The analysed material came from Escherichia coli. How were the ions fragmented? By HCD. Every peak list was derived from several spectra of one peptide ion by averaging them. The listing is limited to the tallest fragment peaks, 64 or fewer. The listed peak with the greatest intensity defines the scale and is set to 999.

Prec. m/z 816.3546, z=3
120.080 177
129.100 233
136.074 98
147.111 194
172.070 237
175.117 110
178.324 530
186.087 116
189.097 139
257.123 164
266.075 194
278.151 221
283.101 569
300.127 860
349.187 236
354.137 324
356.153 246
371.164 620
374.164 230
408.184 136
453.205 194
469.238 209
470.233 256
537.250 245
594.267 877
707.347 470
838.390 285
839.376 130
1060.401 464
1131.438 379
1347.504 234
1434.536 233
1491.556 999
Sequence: NGQAVGTNTIGSSEAC[Cysteinyl]MLGGMAMK
Estimated probability: 99%
PTMs: cysteinylation on C16
Molecular formula: C95H163N29O36S5
Theoretical neutral mass: 2446.0419 Da
Bond coverage: 16 of 23
Order not shown by the fragments: N1-G2, G6-I10, S13-E14, G20-M21
Peak identities: 129.100 (y(1)-H2O), 147.111 (y(1)), 172.070 (b(2)), 186.087 (int GQ), 257.123 (int GQA), 278.151 (y(2)), 283.101 (b(3)-NH3), 300.127 (b(3)), 349.187 (y(3)), 354.137 (b(4)-NH3), 371.164 (b(4)), 374.164 (int GTNT), 453.205 (b(5)-NH3), 470.233 (b(5)), 537.250 (y(5)), 594.267 (y(6)), 707.347 (y(7)), 838.390 (y(8)), 1060.401 (y(9)), 1131.438 (y(10)), 1347.504 (y(12)), 1434.536 (y(13)), 1491.556 (y(14))